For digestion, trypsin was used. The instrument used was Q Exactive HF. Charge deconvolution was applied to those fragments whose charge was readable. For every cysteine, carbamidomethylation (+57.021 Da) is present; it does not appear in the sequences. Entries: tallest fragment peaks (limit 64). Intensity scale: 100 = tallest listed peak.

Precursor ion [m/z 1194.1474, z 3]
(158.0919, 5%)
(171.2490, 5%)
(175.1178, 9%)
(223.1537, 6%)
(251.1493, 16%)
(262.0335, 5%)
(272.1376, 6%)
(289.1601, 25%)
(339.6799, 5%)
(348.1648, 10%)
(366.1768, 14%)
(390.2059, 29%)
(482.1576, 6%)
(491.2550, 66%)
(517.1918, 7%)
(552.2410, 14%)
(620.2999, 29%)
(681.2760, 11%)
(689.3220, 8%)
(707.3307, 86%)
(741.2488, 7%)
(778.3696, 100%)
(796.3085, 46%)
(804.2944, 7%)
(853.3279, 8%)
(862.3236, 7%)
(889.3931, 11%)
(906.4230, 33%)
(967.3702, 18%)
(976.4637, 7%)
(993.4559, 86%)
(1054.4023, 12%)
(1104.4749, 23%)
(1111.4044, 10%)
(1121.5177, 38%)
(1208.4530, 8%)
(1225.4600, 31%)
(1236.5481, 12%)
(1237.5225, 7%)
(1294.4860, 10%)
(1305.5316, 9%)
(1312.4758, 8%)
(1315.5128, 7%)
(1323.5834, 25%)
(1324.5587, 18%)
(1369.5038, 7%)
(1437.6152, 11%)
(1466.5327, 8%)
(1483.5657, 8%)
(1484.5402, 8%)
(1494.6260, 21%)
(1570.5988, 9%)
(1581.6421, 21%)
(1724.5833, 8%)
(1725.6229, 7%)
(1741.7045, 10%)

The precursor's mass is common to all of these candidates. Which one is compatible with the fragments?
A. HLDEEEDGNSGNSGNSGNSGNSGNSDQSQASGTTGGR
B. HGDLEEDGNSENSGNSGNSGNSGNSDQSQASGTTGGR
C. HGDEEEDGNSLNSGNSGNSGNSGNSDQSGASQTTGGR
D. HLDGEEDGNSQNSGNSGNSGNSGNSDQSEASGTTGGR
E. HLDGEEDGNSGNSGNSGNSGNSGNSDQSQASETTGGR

E, which is HLDGEEDGNSGNSGNSGNSGNSGNSDQSQASETTGGR.

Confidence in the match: 99%
Ions assigned:
175.1178	y1
289.1601	y3
390.2059	y4
491.2550	y5
620.2999	y6
707.3307	y7
778.3696	y8
906.4230	y9
993.4559	y10
1121.5177	y11
1236.5481	y12
1323.5834	y13
1437.6152	y14
1494.6260	y15
1581.6421	y16
251.1493	b2
366.1768	b3
552.2410	b5
681.2760	b6
796.3085	b7
853.3279	b8
967.3702	b9
1054.4023	b10
1225.4600	b12
1369.5038	b14
1483.5657	b15
1570.5988	b16
1294.4860	b27²⁺
158.0919	y1-NH3
272.1376	y3-NH3
689.3220	y7-H2O
889.3931	y9-NH3
1104.4749	y11-NH3
348.1648	b3-H2O
1208.4530	b12-NH3
1466.5327	b15-NH3
862.3236	b18-H2O²⁺
223.1537	a2